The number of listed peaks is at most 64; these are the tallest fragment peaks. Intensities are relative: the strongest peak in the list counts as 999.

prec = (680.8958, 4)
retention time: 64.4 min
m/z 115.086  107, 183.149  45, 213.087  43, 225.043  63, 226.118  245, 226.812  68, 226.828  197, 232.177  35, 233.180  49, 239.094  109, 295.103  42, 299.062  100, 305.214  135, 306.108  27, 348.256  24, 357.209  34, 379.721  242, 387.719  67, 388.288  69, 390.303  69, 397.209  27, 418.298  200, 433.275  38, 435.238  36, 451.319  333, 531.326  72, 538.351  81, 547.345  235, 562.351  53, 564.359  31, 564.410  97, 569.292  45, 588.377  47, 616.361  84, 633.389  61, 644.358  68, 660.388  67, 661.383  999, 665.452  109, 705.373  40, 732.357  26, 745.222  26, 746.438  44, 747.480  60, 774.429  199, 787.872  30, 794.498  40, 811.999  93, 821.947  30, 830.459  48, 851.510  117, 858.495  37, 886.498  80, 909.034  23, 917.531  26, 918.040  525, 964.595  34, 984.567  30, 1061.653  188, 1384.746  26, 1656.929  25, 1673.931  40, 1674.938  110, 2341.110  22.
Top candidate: [TMTpro]-IENPQPDEK[TMTpro]PLGETLK[TMTpro] [confident]
Mass error: -1.4 ppm; Explained intensity: 67%; Backbone bonds with an ion: 13 of 15; Measured neutral mass: 2719.554 Da
Annotation: b3 (661.38); y11^2 (918.04); y1 (451.32); PQ internal (226.12); b2 (547.35); b1 (418.30); PDEK[TMTpro] internal (774.43); y7 (1061.65); intact tag (305.21); y5 (851.51); y3 (665.45); y2 (564.41); y9^2 (812.00); b5 (886.50); y7^2 (531.33); a1 (390.30); b3-NH3 (644.36); a3 (633.39); y8^2 (747.48); EK[TMTpro] internal (562.35); b9^2 (830.46); PD internal (213.09); y4 (794.50); a5 (858.50); y6 (964.60); PDEK[TMTpro]PL internal (984.57); b9-NH3^2 (821.95); PLGE internal (397.21); y11-H2O^2 (909.03)

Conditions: Proteins were digested with trypsin. The instrument in this experiment was Orbitrap Fusion Lumos.